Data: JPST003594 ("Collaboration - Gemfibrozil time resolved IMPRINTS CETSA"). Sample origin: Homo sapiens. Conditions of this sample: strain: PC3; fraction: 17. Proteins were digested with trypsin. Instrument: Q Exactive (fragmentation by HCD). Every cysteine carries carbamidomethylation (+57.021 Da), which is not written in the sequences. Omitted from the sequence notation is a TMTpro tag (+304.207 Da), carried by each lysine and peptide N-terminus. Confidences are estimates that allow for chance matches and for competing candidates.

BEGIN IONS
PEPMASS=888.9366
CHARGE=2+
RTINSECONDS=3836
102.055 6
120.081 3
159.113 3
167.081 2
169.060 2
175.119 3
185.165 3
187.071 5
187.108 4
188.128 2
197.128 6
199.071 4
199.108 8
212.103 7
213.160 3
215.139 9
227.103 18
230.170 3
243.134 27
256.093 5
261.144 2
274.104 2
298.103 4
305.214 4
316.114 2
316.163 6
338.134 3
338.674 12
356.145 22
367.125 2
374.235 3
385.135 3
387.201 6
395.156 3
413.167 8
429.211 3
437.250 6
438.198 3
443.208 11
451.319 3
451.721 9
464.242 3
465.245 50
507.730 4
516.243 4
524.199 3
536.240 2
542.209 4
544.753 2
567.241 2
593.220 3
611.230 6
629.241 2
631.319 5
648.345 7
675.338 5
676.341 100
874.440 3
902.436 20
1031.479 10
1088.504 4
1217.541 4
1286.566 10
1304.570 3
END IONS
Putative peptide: CPNPEEGESVLEL [99%]
PTMs: only the fixed ones
Elemental formula: C69[13C]7H122N16[15N]2O28S
Theoretical neutral mass: 1775.8572 Da
Error: +0.8 ppm
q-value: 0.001
Protein match: Glucose 1,6-bisphosphate synthase (PGM2L1, Q6PCE3)
Neutral mass: 1775.859 Da
Specificity: one end was not made by the enzyme
Residues whose order the peaks leave open: P2-N3, P4-E5, V10-L11, E12-L13
Ion assignments: 102.055 (imm(E)) | 159.113 (internal SV-CO) | 169.060 (internal EG-H2O) | 185.165 (internal VL-CO) | 187.071 (internal EG) | 187.108 (internal SV) | 199.108 (internal PE-CO) | 212.103 (internal PN) | 213.160 (internal VL) | 227.103 (internal PE) | 243.134 (y2-H2O) | 256.093 (internal GES-H2O) | 261.144 (y2) | 274.104 (internal GES) | 298.103 (internal EEG-H2O) | 305.214 (tag ion) | 316.114 (internal EEG) | 338.134 (internal PEE-H2O) | 356.145 (internal PEE) | 413.167 (internal PEEG) | 437.250 (a1) | 438.198 (internal PNPE) | 465.245 (b1) | 542.209 (internal PEEGE) | 567.241 (internal PNPEE) | 629.241 (internal PEEGES) | 648.345 (a3) | 676.341 (b3) | 874.440 (a5) | 902.436 (b5) | 1031.479 (b6) | 1088.504 (b7) | 1217.541 (b8) | 1286.566 (b9-H2O) | 1304.570 (b9)